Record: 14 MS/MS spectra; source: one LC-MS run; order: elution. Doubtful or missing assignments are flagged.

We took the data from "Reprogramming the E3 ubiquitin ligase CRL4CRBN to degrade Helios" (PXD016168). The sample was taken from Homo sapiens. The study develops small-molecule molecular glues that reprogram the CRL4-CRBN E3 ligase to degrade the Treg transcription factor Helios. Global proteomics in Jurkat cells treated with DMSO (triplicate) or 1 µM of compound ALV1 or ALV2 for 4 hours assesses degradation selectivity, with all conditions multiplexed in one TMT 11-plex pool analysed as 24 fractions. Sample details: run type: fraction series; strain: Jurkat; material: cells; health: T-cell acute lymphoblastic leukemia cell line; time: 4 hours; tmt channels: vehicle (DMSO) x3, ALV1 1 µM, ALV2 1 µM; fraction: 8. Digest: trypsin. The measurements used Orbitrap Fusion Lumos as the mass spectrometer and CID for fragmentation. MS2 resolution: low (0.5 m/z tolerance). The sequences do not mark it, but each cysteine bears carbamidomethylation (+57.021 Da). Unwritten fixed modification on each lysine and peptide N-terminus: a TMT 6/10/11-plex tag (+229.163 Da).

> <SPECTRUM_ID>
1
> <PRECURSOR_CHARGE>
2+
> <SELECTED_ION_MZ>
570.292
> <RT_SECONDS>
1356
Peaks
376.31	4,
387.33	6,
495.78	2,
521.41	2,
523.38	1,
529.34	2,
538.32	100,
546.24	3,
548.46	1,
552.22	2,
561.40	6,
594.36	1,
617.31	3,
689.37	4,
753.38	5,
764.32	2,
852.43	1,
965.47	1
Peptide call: TCM[+15.9949]DVLR - highly likely, 90%
Annotated peaks:
parent-H2O^2+ 561.40
y3 387.33
b4 753.38
b6 965.47
b5 852.43

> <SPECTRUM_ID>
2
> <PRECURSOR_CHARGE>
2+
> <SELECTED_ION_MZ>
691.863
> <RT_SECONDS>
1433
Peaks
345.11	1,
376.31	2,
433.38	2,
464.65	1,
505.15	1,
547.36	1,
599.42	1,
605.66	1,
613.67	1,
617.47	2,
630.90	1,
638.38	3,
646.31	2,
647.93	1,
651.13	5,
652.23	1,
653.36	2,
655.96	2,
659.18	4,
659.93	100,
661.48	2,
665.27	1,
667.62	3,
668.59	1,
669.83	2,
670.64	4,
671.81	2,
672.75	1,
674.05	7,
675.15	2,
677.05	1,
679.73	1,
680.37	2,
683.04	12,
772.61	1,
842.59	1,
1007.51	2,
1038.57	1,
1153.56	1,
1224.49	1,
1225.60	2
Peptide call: DCM[+15.9949]LANGK - highly likely, 90%
Annotated peaks:
parent-H2O^2+ 683.04
y1 376.31

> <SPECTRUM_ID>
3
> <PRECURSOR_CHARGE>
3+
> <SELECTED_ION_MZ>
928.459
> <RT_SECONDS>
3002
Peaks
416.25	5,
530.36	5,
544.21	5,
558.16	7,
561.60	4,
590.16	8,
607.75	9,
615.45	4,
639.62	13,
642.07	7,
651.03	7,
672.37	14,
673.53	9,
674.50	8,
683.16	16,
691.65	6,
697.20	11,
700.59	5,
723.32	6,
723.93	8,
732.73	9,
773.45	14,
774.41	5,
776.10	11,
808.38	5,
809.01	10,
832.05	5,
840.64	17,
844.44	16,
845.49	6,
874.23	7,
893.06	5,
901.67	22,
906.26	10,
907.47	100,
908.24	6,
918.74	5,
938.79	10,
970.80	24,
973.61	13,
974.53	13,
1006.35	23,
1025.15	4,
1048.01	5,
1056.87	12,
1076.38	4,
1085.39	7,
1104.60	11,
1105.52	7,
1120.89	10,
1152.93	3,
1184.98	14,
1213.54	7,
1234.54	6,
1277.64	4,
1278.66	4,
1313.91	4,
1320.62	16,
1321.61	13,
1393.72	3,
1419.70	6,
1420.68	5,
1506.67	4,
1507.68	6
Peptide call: KM[+15.9949]EEEGVSVSEMEATGAQGPSR - almost certain, 99%
Annotated peaks:
b13^2+ 970.80
b14^2+ 1006.35
b11^2+ 840.64
y9 844.44
b8^2+ 683.16
y13 1320.62
y7 672.37
y8 773.45
b18^2+ 1184.98
y10 973.61
y13 isotope 1321.61
b7^2+ 639.62
b15^2+ 1056.87
b10^2+ 776.10
y11 1104.60
b17^2+ 1120.89
b12^2+ 906.26
b9^2+ 732.73
y11 isotope 1105.52
y14 1419.70
y14 isotope 1420.68
y8 isotope 774.41
y4 416.25
y15 1506.67
y6 615.45
b7 1277.64
b7 isotope 1278.66

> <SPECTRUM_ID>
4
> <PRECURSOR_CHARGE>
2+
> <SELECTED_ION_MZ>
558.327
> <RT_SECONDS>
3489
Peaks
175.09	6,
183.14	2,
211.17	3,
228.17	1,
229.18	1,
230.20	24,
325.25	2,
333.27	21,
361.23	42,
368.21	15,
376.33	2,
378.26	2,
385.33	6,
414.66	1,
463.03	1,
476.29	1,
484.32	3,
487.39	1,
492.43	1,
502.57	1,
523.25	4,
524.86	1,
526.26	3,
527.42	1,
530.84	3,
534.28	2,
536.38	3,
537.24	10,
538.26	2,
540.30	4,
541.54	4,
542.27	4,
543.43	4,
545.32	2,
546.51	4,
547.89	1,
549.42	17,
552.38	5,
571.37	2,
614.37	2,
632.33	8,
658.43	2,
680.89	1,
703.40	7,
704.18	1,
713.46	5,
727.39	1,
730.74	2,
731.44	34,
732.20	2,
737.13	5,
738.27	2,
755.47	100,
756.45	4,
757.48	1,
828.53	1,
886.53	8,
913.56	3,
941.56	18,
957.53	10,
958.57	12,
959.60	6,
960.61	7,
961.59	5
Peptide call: MPSSVPLR - almost certain, 99%
Annotated peaks:
y7 755.47
b1 361.23
b5 731.44
a1 333.27
b7 941.56
parent-H2O^2+ 549.42
y3-NH3 368.21
b4 632.33
a5 703.40
y1 175.09
y3 385.33
b5-H2O 713.46
y7 isotope 756.45
a7 913.56
y4 484.32
y6 658.43
b3 545.32

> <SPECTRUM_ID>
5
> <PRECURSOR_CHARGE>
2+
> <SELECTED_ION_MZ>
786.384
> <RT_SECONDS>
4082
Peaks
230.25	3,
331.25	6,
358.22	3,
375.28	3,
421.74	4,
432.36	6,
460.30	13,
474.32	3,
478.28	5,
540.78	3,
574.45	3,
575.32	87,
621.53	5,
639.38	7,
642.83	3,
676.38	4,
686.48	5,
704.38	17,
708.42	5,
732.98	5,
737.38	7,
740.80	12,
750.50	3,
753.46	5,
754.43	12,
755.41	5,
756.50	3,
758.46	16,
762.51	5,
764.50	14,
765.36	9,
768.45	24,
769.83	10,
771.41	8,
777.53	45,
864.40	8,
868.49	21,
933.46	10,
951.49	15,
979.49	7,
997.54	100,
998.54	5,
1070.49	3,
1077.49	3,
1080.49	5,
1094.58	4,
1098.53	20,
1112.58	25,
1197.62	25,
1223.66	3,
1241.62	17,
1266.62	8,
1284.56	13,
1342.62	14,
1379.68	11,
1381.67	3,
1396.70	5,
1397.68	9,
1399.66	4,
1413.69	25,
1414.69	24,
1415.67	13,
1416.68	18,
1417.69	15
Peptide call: TEDECSFVSLR - almost certain, 99%
Annotated peaks:
y8 997.54
b3 575.32
parent-H2O^2+ 777.53
b8 1197.62
y9 1112.58
y7 868.49
b7 1098.53
y10 1241.62
b4 704.38
b6 951.49
b2 460.30
b9 1284.56
b10-H2O 1379.68
b6-H2O 933.46
b10 1397.68
b5 864.40
b9-H2O 1266.62
y8-H2O 979.49
b1 331.25
a2 432.36
y6 708.42
b7-H2O 1080.49
b4-H2O 686.48
y8 isotope 998.54
a4 676.38
y9-H2O 1094.58
y3 375.28
y4 474.32
y3-NH3 358.22
y10-H2O 1223.66
a7 1070.49

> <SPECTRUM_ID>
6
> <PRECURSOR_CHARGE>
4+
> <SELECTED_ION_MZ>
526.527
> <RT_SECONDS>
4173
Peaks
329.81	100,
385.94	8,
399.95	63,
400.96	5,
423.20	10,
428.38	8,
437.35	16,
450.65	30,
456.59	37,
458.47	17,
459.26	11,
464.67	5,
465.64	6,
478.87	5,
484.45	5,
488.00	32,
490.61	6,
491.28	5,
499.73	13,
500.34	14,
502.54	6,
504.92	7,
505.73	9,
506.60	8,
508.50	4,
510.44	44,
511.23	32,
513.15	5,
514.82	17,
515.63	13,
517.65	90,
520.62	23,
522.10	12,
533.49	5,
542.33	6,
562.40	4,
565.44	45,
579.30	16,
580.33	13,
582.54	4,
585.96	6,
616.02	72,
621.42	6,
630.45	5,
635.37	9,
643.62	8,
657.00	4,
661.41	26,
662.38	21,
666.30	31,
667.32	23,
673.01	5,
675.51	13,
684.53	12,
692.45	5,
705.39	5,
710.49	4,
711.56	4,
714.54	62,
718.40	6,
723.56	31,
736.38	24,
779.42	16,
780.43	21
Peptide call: EEFTHTTLAADVMRPR - almost certain, 99%
Annotated peaks:
y5^2+ 329.81
y11^2+ 616.02
b11-H2O^2+ 714.54
y10^2+ 565.44
y12^3+ 456.59
b10^2+ 666.30
b11^2+ 723.56
b4 736.38
y8^2+ 458.47
y9^2+ 514.82
b5^2+ 437.35
y12^2+ 684.53
parent-H2O^4+ 522.10
b3 635.37
y3 428.38
b4-H2O 718.40
b9^2+ 630.45

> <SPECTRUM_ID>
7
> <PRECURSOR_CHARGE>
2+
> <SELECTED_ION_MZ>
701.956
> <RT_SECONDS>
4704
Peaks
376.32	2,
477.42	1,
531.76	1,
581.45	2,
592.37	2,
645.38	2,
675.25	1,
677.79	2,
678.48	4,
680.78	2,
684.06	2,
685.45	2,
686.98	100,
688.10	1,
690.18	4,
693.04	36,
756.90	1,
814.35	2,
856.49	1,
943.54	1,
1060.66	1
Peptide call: LGSTVGLVAK - about even, 60%
Annotated peaks:
parent-H2O^2+ 693.04
y1 376.32

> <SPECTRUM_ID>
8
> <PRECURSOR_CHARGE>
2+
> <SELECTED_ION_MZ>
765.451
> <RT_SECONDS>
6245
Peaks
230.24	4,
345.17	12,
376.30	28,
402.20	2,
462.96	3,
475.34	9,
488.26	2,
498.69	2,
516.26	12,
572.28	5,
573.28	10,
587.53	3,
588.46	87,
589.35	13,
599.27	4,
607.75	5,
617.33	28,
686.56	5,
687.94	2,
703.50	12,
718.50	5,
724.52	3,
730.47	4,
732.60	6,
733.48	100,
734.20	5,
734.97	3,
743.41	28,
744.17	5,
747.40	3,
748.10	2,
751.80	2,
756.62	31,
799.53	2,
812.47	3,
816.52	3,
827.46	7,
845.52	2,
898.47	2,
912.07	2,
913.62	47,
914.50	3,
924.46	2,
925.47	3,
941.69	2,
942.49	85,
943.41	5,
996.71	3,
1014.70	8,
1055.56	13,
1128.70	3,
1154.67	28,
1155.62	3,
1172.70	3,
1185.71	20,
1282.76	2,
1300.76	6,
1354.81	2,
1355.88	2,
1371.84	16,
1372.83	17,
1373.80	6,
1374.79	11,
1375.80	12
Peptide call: DGNTPLDLVK - almost certain, 99%
Annotated peaks:
y3 588.46
b7 942.49
y6 913.62
parent-H2O^2+ 756.62
b9 1154.67
y1 376.30
b4 617.33
y9 1185.71
b8 1055.56
b3 516.26
y4 703.50
b1 345.17
y2 475.34
y7 1014.70
b6 827.46
b7 isotope 943.41
b4-H2O 599.27
y8 1128.70
b7-NH3 925.47
y7-H2O 996.71
y5 816.52
b9 isotope 1155.62
b7-H2O 924.46
a3 488.26
b2 402.20

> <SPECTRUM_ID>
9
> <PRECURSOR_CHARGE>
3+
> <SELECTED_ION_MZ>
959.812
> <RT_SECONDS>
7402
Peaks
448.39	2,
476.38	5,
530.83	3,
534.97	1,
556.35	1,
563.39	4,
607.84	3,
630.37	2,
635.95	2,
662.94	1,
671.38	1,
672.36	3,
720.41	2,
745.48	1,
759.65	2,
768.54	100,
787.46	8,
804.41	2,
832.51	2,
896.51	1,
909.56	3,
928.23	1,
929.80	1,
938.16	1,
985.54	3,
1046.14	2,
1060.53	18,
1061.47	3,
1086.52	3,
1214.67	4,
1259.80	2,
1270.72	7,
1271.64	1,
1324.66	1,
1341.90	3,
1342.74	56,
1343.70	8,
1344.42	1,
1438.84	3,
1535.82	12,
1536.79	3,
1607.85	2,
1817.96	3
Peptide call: NAAWDPTTGAQPPAPIPSMDAQAGQR - highly likely, 90%
Annotated peaks:
y15^2+ 768.54
b11 1342.74
y10 1060.53
y15 1535.82
b5 787.46
b11 isotope 1343.70
y12 1270.72
b10 1214.67
y13 1341.90
b4 672.36
y10^2+ 530.83
b16 1817.96
b7 985.54
b10^2+ 607.84
b8 1086.52
b16^2+ 909.56
y10 isotope 1061.47
y14 1438.84
y16^2+ 832.51
b23^2+ 1259.80
y21^2+ 1046.14
y12^2+ 635.95
b14^2+ 804.41
b14 1607.85
y6 630.37
y7 745.48
y12 isotope 1271.64

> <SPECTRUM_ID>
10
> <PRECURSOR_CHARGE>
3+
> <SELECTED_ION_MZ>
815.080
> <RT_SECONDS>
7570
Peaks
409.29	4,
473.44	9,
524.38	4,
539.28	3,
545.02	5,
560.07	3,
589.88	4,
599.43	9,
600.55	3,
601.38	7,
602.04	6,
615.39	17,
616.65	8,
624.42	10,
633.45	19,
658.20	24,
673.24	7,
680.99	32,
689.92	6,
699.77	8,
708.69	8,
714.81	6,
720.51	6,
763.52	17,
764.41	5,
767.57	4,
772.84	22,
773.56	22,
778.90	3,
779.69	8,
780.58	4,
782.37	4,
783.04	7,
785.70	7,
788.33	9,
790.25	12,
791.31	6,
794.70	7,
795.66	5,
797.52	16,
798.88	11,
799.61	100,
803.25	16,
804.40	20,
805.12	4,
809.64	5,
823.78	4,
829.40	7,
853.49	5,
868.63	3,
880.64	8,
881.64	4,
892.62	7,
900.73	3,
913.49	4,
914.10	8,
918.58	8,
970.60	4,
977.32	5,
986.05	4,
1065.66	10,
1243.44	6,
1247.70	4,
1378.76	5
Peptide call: ECQTSLETSIFTPSPCK - highly likely, 90%
Annotated peaks:
y5-H2O 799.61
b10-H2O^2+ 680.99
y3 or y9^2+ 633.45
y3-H2O 615.39
b11^2+ 763.52
y7 1065.66
b9-H2O^2+ or y9-H2O^2+ 624.42
y6 918.58
b10^2+ 689.92
y4 720.51
b10 1378.76

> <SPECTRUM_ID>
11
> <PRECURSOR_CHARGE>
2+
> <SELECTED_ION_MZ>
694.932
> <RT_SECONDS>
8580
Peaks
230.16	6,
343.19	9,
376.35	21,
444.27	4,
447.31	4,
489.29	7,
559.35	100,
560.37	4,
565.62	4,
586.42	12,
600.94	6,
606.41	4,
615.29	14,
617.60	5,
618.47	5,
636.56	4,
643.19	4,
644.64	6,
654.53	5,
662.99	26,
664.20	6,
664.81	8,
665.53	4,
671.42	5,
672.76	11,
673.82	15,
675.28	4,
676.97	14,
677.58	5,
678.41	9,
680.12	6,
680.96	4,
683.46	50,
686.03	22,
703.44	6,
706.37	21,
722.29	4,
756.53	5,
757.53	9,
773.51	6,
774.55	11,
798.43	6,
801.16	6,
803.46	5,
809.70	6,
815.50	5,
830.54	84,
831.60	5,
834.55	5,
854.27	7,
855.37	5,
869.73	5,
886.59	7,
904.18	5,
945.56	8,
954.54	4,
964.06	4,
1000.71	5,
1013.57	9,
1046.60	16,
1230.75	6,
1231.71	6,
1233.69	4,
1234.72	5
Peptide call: LTDFPPIK - almost certain, 99%
Annotated peaks:
b3 559.35
y5 830.54
y4 683.46
parent-H2O^2+ 686.03
b4 706.37
y1 376.35
y7 1046.60
y3 586.42
b1 343.19
b7 1013.57
a4 678.41
y6 945.56
y2 489.29
b5 803.46
y5 isotope 831.60
b2 444.27
b3 isotope 560.37

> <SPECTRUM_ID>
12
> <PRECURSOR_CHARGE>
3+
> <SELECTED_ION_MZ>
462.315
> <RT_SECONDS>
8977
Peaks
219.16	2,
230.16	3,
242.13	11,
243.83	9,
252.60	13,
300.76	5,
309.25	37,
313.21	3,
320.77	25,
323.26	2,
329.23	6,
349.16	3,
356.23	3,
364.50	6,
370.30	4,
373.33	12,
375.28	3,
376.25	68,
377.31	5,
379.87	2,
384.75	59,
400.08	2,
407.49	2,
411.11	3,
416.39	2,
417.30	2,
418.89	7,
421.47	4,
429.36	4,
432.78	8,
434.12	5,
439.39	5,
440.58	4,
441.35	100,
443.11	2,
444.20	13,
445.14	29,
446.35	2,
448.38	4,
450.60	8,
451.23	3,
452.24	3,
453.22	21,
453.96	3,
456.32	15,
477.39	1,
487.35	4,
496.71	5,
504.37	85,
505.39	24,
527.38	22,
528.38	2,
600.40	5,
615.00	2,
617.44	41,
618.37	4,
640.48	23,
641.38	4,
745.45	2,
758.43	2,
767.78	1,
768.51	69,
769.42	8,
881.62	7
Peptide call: LLALQLQK - almost certain, 99%
Annotated peaks:
b6^2+ 441.35
y2 504.37
b5 768.51
y1 376.25
b5^2+ 384.75
y3 617.44
y3^2+ 309.25
b4^2+ 320.77
b4 640.48
b3 527.38
b2 456.32
y2^2+ 252.60
y4^2+ 373.33
b5 isotope 769.42
b6 881.62
y1 isotope 377.31
y3-NH3 600.40
b4 isotope 641.38
y2-NH3 487.35
y3 isotope 618.37
b3 isotope 528.38
y4 745.45

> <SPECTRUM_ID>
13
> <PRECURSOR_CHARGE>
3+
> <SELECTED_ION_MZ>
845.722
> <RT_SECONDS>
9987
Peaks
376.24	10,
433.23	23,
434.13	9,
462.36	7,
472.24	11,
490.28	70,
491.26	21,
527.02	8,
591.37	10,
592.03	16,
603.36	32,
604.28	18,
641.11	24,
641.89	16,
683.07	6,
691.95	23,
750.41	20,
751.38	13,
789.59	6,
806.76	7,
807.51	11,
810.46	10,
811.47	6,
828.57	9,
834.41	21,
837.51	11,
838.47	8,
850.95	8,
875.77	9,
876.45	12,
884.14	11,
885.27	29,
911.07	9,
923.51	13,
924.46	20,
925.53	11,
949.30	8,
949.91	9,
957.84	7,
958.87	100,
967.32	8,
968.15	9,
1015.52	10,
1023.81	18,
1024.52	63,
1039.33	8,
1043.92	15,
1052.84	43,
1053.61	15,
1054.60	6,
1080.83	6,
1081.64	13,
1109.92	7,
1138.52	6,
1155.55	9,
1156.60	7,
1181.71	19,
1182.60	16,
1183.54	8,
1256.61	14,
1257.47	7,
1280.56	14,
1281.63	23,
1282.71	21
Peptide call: CESGFIEEVTDDSSFLGGGGSR - almost certain, 99%
Annotated peaks:
y6 490.28
a7 1024.52
y7 603.36
y5 433.23
y8 750.41
y10 924.46
b16^2+ 1023.81
b9 1280.56
b6 923.51
y10 isotope 925.53
y6-H2O 472.24
y9 837.51
y4 376.24
b5 810.46
y5 isotope 434.13
b15-H2O^2+ 957.84
b6^2+ 462.36
b5 isotope 811.47

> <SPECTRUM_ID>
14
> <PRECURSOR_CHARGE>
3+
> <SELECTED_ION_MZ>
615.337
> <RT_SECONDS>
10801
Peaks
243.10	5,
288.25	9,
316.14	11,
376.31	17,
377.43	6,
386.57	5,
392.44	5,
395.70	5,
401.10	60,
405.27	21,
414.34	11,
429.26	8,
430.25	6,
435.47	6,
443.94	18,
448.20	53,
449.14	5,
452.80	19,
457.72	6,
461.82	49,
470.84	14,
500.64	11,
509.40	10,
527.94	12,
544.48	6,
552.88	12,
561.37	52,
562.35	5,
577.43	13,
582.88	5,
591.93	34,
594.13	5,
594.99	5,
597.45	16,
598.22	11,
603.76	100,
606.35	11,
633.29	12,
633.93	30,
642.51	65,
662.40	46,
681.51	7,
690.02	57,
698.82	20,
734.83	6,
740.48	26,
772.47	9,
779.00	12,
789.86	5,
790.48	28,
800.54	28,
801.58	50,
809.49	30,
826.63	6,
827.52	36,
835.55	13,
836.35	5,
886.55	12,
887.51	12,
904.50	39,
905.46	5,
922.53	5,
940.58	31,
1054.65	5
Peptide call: SFLYSINQTICLR - almost certain, 99%
Annotated peaks:
b9^2+ 642.51
b10-H2O^2+ 690.02
y3 448.20
y4 561.37
b6-H2O^2+ 461.82
y5 662.40
y7 904.50
b5 827.52
b8^2+ 591.93
b6 940.58
b5-H2O 809.49
y6 790.48
b4 740.48
b10^2+ 698.82
y7^2+ 452.80
y7-H2O^2+ 443.94
b6^2+ 470.84
b3 577.43
b12^2+ 835.55
y7-H2O 886.55
y9^2+ 552.88
b7^2+ 527.94
b11^2+ 779.00
b5^2+ 414.34
y8^2+ 509.40
y2 288.25
y6-H2O 772.47
b12-H2O^2+ 826.63
y6^2+ 395.70
b8-H2O^2+ 582.88
b7 1054.65
y7 isotope 905.46
y3 isotope 449.14
y4 isotope 562.35
b6-H2O 922.53